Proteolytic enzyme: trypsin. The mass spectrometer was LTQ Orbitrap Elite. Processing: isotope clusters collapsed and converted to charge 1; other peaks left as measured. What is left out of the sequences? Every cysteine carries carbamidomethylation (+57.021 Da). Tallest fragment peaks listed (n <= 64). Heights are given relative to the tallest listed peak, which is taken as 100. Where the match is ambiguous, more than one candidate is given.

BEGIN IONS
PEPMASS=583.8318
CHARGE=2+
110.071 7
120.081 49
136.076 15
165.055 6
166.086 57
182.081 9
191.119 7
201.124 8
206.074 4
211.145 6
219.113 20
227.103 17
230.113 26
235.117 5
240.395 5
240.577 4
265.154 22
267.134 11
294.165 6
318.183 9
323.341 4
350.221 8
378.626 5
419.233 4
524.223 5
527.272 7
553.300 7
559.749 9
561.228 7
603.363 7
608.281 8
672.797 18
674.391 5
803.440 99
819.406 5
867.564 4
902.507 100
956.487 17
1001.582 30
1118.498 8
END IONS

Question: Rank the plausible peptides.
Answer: LVHPGVAEVVF, high, 99%

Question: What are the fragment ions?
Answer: 110.071 [imm H]; 120.081 [imm F]; 166.086 [y1]; 235.117 [internal HP]; 265.154 [y2]; 350.221 [b3]; 553.300 [internal PGVAEV]; 603.363 [b6]; 674.391 [b7]; 803.440 [b8]; 902.507 [b9]; 1001.582 [b10]

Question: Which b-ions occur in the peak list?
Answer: b3, b6, b7, b8, b9 and b10.

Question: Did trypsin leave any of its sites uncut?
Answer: There are none.